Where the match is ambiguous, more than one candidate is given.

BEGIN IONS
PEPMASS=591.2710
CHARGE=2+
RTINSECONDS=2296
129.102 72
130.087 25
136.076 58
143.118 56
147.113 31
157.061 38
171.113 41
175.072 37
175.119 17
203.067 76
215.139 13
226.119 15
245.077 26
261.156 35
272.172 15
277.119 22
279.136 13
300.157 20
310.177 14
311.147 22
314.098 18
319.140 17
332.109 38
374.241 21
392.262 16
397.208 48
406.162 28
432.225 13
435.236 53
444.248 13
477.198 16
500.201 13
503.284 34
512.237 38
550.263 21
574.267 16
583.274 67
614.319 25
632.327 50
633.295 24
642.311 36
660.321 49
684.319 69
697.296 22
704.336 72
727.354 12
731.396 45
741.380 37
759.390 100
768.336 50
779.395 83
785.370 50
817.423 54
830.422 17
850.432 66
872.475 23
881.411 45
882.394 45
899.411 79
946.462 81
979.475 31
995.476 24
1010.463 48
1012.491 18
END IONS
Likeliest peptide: SDEAFEELNK
Probability: 0.99
Chemical formula: C50H76N12O21
Explained intensity: 29%
Cleavages seen: 8 of 9
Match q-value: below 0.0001
Neutral mass: 1180.527 Da
Stretches of unproven order: S1-D2
Annotated peaks:
147.113,y1
261.156,y2
374.241,y3
503.284,y4
632.327,y5
779.395,y6
850.432,y7
979.475,y8
203.067,b2
332.109,b3
129.102,y1-H2O
130.087,y1-NH3
614.319,y5-H2O
314.098,b3-H2O
175.072,a2
406.162,FEE internal
477.198,EAFE internal
Probable second peptide in the scan: KISDESVLNTTADSYK, charge 3, m/z 590.96; its peaks: y2 310.177, y3 397.208, b4 444.248, y4 512.237, y5 583.274, b6 660.321, y6 684.319, b7 759.390, y7 785.370, b8 872.475, y8 899.411, y9 1012.491

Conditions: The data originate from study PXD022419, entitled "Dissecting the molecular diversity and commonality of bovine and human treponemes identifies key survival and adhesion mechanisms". Conditions of this sample: organism: Treponema phagedenis; material: cell pellet. Cleavage enzyme: trypsin. Measurements were performed with Q Exactive as the instrument.